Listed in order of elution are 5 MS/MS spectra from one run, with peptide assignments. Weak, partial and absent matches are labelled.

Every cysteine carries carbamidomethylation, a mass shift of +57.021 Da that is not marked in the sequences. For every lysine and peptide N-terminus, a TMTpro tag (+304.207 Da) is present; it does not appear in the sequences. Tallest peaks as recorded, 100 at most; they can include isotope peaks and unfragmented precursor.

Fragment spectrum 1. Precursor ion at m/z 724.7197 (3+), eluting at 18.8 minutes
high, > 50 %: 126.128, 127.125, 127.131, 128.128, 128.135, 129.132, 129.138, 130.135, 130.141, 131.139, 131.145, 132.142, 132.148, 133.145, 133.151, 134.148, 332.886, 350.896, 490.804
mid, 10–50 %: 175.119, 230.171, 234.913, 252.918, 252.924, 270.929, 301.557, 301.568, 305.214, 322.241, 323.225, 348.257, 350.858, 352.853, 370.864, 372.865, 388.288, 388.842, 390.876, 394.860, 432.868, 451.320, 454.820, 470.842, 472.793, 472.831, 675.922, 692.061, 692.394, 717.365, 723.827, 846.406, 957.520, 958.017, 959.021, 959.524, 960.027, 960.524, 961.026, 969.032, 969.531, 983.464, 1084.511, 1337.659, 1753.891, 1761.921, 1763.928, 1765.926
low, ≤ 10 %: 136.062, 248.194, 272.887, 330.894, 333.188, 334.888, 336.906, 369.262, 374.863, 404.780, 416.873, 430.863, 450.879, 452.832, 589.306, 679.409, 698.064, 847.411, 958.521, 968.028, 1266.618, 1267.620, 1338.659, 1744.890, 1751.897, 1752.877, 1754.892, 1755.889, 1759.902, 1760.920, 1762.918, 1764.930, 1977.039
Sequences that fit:
  KAS(+79.97)LTHEQQQSAR: confident, 99%
Calculated mass: 2171.1345 Da
Taxon: Mus musculus
Measured neutral mass: 2171.137 Da
Peak annotations: 126.13 [tag reporter], 127.13 [tag reporter], 127.13 [tag reporter], 128.13 [tag reporter], 128.14 [tag reporter], 129.13 [tag reporter], 129.14 [tag reporter], 130.14 [tag reporter], 130.14 [tag reporter], 131.14 [tag reporter], 131.15 [tag reporter], 132.14 [tag reporter], 132.15 [tag reporter], 133.15 [tag reporter], 133.15 [tag reporter], 134.15 [tag reporter], 175.12 [y1], 305.21 [tag ion], 333.19 [y3], 369.26 [b1^2+], 404.78 [b2^2+], 589.31 [y5], 679.41 [b7-98^2+], 692.06 [precursor-98^3+], 692.39 [precursor-98^3+ M+1], 717.37 [y6], 846.41 [y7], 847.41 [y7 M+1], 983.46 [y8], 1084.51 [y9], 1266.62 [y11-98], 1267.62 [y11-98 M+1], 1337.66 [y12-98], 1338.66 [y12-98 M+1]

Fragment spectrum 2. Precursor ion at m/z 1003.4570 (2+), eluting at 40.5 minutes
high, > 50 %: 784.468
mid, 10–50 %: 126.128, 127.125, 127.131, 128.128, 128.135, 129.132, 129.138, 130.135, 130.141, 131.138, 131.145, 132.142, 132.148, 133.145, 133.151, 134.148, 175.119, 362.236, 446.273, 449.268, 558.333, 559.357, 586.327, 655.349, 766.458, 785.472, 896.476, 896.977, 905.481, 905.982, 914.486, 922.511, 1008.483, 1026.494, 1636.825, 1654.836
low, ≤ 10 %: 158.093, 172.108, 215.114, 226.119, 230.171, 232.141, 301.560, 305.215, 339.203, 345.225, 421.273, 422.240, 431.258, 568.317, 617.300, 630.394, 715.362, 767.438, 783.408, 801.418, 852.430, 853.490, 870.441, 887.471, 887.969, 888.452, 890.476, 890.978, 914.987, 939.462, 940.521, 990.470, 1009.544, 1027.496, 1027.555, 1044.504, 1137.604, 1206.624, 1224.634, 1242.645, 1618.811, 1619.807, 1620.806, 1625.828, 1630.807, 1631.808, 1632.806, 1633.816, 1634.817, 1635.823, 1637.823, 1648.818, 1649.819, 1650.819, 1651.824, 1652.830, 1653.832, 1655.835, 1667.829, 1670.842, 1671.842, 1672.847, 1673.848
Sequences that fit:
  GSHS(+79.97)QSSS(+79.97)PGALTLGR: leaning, 70%
  GSHSQS(+79.97)SS(+79.97)PGALTLGR: doubtful, 20%
  GS(+79.97)HSQSSS(+79.97)PGALTLGR: doubtful, 5%
The fragments leave the site open.
Taxon: Mus musculus
Measured neutral mass: 2004.899 Da
Peak annotations for the leading candidate: 126.13 [tag reporter], 127.13 [tag reporter], 127.13 [tag reporter], 128.13 [tag reporter], 128.14 [tag reporter], 129.13 [tag reporter], 129.14 [tag reporter], 130.14 [tag reporter], 130.14 [tag reporter], 131.14 [tag reporter], 131.15 [tag reporter], 132.14 [tag reporter], 132.15 [tag reporter], 133.15 [tag reporter], 133.15 [tag reporter], 134.15 [tag reporter], 158.09 [y1-17], 175.12 [y1], 215.11 [y2-17], 226.12 [internal-PGA], 232.14 [y2], 305.22 [tag ion], 339.20 [internal-PGAL], 345.23 [y3], 362.24 [b1], 421.27 [a2], 431.26 [b2-18], 446.27 [y4], 449.27 [b2], 558.33 [a3], 559.36 [y5], 568.32 [b3-18], 586.33 [b3], 630.39 [y6], 655.35 [b4-98], 766.46 [y8-18], 767.44 [y8-17], 783.41 [b5-98], 784.47 [y8], 785.47 [y8 M+1], 853.49 [y9-98], 870.44 [b6-98], 940.52 [y10-98], 1027.56 [y11-98]

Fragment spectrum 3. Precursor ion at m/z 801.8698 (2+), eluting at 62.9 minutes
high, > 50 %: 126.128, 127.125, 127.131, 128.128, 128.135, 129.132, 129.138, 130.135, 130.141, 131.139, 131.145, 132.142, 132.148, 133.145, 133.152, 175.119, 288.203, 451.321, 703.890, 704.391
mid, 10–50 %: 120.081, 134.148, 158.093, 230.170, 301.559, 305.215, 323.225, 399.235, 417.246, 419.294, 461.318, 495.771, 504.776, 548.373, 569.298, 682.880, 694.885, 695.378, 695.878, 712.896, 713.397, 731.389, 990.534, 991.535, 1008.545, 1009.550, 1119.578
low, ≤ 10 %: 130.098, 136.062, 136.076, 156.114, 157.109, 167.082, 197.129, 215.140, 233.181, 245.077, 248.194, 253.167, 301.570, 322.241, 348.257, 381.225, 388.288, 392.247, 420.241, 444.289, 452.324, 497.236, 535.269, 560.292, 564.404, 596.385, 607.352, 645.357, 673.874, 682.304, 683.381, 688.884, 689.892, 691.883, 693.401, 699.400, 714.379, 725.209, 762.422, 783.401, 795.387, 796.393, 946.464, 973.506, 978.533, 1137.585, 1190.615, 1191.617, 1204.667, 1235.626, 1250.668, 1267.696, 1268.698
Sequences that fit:
  RYS(+79.97)S(+79.97)LDELR: confident, 99%
Calculated mass: 1601.7176 Da
Taxon: Mus musculus
Measured neutral mass: 1601.725 Da
Peak annotations: 126.13 [tag reporter], 127.13 [tag reporter], 127.13 [tag reporter], 128.13 [tag reporter], 128.14 [tag reporter], 129.13 [tag reporter], 129.14 [tag reporter], 130.14 [tag reporter], 130.14 [tag reporter], 131.14 [tag reporter], 131.15 [tag reporter], 132.14 [tag reporter], 132.15 [tag reporter], 133.15 [tag reporter], 133.15 [tag reporter], 134.15 [tag reporter], 136.08 [Y immonium], 157.11 [y1-18], 158.09 [y1-17], 175.12 [y1], 288.20 [y2], 305.22 [tag ion], 399.24 [y3-18], 417.25 [y3], 461.32 [b1], 596.39 [a2], 607.35 [b2-17], 645.36 [y5], 693.40 [b3-98], 714.38 [y6-98]

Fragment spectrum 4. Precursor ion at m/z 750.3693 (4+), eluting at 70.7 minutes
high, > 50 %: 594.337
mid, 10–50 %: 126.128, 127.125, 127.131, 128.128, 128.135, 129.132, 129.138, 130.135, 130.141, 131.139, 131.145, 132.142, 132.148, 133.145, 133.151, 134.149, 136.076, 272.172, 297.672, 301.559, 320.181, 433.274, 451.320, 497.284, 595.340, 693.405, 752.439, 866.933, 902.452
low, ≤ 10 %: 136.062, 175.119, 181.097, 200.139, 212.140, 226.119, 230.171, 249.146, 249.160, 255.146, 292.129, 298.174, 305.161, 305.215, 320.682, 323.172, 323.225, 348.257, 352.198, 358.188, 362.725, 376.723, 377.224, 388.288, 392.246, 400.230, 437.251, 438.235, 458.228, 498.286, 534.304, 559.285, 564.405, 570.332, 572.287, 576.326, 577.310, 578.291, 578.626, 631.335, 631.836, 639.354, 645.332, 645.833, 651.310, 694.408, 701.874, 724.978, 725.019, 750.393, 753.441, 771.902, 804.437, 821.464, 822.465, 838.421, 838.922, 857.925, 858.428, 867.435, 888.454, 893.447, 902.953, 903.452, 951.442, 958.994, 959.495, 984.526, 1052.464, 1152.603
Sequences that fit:
  QHS(+79.97)LPSSEHLGTDGALYQVPPQPR: fairly confident, 90%
Calculated mass: 2997.4670 Da
Taxon: Mus musculus
Measured neutral mass: 2997.448 Da
Peak annotations: 126.13 [tag reporter], 127.13 [tag reporter], 127.13 [tag reporter], 128.13 [tag reporter], 128.14 [tag reporter], 129.13 [tag reporter], 129.14 [tag reporter], 130.14 [tag reporter], 130.14 [tag reporter], 131.14 [tag reporter], 131.15 [tag reporter], 132.14 [tag reporter], 132.15 [tag reporter], 133.15 [tag reporter], 133.15 [tag reporter], 134.15 [tag reporter], 136.08 [Y immonium], 175.12 [y1], 226.12 [internal-PQ], 249.15 [y4^2+], 255.15 [y2-17], 272.17 [y2], 292.13 [internal-YQ], 297.67 [y5^2+], 298.17 [y5^2+ M+1], 305.22 [tag ion], 320.18 [b3-98^2+], 320.68 [b3-98^2+ M+1], 323.17 [internal-PPQ], 376.72 [b4-98^2+], 377.22 [b4-98^2+ M+1], 400.23 [y3], 433.27 [b1], 497.28 [y4], 498.29 [y4 M+1], 570.33 [b2], 577.31 [y5-17], 594.34 [y5], 595.34 [y5 M+1], 639.35 [b3-98], 645.33 [b9-98^2+], 645.83 [b9-98^2+ M+1], 651.31 [internal-PSSEHL], 693.41 [y6], 694.41 [y6 M+1], 701.87 [b10-98^2+], 752.44 [b4-98], 753.44 [b4-98 M+1], 804.44 [y7-17], 821.46 [y7], 822.47 [y7 M+1], 838.42 [b13-98^2+], 838.92 [b13-98^2+ M+1], 866.93 [b14-98^2+], 867.44 [b14-98^2+ M+1], 902.45 [b15-98^2+], 902.95 [b15-98^2+ M+1], 903.45 [b15-98^2+ M+2], 951.44 [b15^2+], 958.99 [b16-98^2+], 959.50 [b16-98^2+ M+1], 984.53 [y8], 1152.60 [b8-98]

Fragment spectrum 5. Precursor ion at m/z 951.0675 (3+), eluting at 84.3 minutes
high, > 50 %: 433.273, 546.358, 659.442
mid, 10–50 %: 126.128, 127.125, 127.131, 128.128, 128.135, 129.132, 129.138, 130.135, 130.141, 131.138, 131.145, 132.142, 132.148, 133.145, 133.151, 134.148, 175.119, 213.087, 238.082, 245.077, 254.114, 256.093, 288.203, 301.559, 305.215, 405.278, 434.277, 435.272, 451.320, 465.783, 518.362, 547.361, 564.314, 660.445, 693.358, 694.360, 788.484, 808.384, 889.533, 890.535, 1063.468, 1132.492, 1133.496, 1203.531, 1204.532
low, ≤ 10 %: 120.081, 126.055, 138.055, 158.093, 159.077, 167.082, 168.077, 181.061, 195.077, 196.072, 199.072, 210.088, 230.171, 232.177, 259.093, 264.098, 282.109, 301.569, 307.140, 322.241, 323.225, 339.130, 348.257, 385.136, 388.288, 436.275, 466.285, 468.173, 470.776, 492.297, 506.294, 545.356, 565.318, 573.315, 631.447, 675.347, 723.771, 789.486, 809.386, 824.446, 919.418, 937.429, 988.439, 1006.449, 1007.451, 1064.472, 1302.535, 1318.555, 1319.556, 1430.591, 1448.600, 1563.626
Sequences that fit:
  QIIEM(+15.99)S(+79.97)ADEDASGS(+79.97)EDEEFIR: leaning, 80%
  QIIEM(+15.99)SADEDAS(+79.97)GS(+79.97)EDEEFIR: doubtful, 10%
The fragments leave the site open.
Taxon: Mus musculus
Measured neutral mass: 2850.181 Da
Peak annotations for the leading candidate: 120.08 [F immonium], 126.13 [tag reporter], 127.13 [tag reporter], 127.13 [tag reporter], 128.13 [tag reporter], 128.14 [tag reporter], 129.13 [tag reporter], 129.14 [tag reporter], 130.14 [tag reporter], 130.14 [tag reporter], 131.14 [tag reporter], 131.15 [tag reporter], 132.14 [tag reporter], 132.15 [tag reporter], 133.15 [tag reporter], 133.15 [tag reporter], 134.15 [tag reporter], 158.09 [y1-17], 159.08 [internal-AS], 175.12 [y1], 245.08 [internal-DE], 259.09 [internal-EE], 288.20 [y2], 305.22 [tag ion], 405.28 [a1], 433.27 [b1], 434.28 [b1 M+1], 435.27 [y3], 436.28 [y3 M+1], 518.36 [a2], 546.36 [b2], 547.36 [b2 M+1], 564.31 [y4], 565.32 [y4 M+1], 631.45 [a3], 659.44 [b3], 660.45 [b3 M+1], 675.35 [y5-18], 693.36 [y5], 694.36 [y5 M+1], 788.48 [b4], 789.49 [b4 M+1], 808.38 [y6], 809.39 [y6 M+1], 919.42 [y7-18], 937.43 [y7], 1006.45 [y8-98], 1007.45 [y8-98 M+1], 1063.47 [y9-98], 1064.47 [y9-98 M+1]

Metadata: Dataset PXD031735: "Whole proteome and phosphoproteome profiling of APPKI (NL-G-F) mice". The sample is from Mus musculus. Brains lysed, digested, labeled with 16 TMT tags and pooled; basic pH RP fractionation, 95% phosphopeptide enrichment and 5% whole proteome; nano-LC 2.5 h (proteome) or 4 h (phospho) gradient on Q Exactive HF. The sample: material: brain. Proteolysis was carried out with trypsin. Setup: Q Exactive HF, HCD.